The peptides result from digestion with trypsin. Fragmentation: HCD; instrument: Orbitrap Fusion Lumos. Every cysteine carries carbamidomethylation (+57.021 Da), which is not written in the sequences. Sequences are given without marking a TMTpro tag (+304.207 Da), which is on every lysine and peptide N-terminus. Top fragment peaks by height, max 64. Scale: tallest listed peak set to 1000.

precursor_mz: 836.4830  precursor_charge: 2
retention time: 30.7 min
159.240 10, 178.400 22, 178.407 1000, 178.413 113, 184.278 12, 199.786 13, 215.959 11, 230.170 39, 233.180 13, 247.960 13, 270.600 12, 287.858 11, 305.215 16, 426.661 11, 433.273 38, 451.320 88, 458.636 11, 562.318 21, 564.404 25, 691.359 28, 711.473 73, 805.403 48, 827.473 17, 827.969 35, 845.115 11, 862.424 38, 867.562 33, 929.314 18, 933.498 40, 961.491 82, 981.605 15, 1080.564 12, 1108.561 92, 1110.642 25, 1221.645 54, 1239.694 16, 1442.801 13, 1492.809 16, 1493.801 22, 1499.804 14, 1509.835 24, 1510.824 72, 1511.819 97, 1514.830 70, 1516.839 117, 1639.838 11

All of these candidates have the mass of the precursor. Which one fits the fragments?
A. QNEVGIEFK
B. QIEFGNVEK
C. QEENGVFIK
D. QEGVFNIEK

Final answer: C, QEENGVFIK.

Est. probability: 0.99
Fragment ions:
y1	451.320
y2	564.404
y3	711.473
y5	867.562
y6	981.605
y7	1110.642
y8	1239.694
b1	433.273
b2	562.318
b3	691.359
b4	805.403
b5	862.424
b6	961.491
b7	1108.561
b8	1221.645
a6	933.498
a7	1080.564
precursor-H2O^2+	827.473
precursor-NH3^2+	827.969
cleaved tag	305.215